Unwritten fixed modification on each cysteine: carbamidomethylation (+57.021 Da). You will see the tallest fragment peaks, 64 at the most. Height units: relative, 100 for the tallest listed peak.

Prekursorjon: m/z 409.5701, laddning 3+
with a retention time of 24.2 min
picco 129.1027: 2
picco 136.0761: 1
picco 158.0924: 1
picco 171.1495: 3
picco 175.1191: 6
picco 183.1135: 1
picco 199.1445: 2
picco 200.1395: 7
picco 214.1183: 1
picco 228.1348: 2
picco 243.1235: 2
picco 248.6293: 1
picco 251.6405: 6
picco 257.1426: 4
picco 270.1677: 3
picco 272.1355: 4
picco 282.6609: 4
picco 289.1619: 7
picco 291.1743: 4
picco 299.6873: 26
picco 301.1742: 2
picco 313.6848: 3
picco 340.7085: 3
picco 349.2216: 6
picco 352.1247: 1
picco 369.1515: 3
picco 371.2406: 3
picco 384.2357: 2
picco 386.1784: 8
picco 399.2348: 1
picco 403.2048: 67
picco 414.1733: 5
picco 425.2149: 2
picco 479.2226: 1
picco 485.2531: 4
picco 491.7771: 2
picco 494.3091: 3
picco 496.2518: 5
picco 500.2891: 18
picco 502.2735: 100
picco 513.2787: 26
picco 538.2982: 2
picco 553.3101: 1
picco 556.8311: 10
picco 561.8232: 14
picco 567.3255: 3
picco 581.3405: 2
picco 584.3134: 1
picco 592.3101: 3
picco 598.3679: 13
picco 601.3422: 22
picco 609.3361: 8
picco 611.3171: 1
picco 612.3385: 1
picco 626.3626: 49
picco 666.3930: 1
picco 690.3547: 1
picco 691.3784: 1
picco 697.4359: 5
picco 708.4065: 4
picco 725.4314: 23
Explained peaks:
175.1191 → y1 +R
289.1619 → y2 +N
403.2048 → y3 +N
502.2735 → y4 +V
251.6405 → y4^2
601.3422 → y5 +V
301.1742 → y5^2
500.2891 → y8^2 +REI
556.8311 → y9^2 +L
228.1348 → b2 +NL
384.2357 → b3 +R
513.2787 → b4 +E
257.1426 → b4^2
626.3626 → b5 +I
313.6848 → b5^2
725.4314 → b6 +V
158.0924 → y1-NH3
272.1355 → y2-NH3
386.1784 → y3-NH3
584.3134 → y5-NH3
491.7771 → y8-NH3^2
496.2518 → b4-NH3
248.6293 → b4-NH3^2
609.3361 → b5-NH3
708.4065 → b6-NH3
200.1395 → a2
598.3679 → a5
697.4359 → a6
171.1495 → internal VV-CO
199.1445 → internal VV
214.1183 → internal VN
399.2348 → internal LRE
Candidate: NLREIVVNNR
Confidence: firm, 99%
Formula: C51H91N19O16
Mass error: -0.5 ppm
Measured neutral mass: 1225.688 Da
Order not fixed by the main ion series: none

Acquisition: Recorded for this sample: run type: standard. Dissociation method: HCD. Origin: chemical peptide synthesis.